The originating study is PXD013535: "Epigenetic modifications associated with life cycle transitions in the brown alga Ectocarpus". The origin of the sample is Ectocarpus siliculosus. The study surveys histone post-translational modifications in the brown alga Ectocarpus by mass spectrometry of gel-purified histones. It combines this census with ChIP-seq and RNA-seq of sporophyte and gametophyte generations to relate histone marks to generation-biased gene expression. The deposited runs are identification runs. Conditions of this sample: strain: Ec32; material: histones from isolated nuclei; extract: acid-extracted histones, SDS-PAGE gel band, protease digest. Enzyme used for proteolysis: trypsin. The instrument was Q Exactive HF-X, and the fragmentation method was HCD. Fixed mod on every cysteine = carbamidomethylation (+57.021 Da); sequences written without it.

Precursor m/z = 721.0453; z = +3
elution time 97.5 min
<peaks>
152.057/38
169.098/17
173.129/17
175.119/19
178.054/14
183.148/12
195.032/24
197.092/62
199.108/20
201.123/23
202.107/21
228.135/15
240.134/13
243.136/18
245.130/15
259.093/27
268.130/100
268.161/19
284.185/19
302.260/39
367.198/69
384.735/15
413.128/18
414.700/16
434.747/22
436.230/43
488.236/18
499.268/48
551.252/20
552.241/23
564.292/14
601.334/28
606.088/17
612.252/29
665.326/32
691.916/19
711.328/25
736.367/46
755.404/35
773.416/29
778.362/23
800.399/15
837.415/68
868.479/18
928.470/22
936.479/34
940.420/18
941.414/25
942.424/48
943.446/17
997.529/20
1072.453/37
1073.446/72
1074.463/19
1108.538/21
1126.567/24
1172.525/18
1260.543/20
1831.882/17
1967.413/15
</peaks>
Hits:
1. TPPPPPPALEEVVTALETM[Oxidation]R	99%
Formula: C96H157N23O31S | Error: +0.2 ppm | Matched intensity: 24% | Cleavages seen: 11 of 19 | Protein: Peptide n-glycanase, putative (Esi_0144_0041, D7FKH8) | Location: 1228-1247 | Protein's organism: Ectocarpus siliculosus | Measured neutral mass: 2160.114 Da | Residues whose order the peaks leave open: T1-P2, P3-A8, E17-M19
Assigned peaks: y7 (837.415), y6 (736.367), b8 (755.404), y8 (936.479), y5 (665.326), y7-CH4SO (773.416), b11 (1126.567), y4 (552.241), b10 (997.529), b2 (199.108), y1 (175.119), a3 (268.161), b9 (868.479)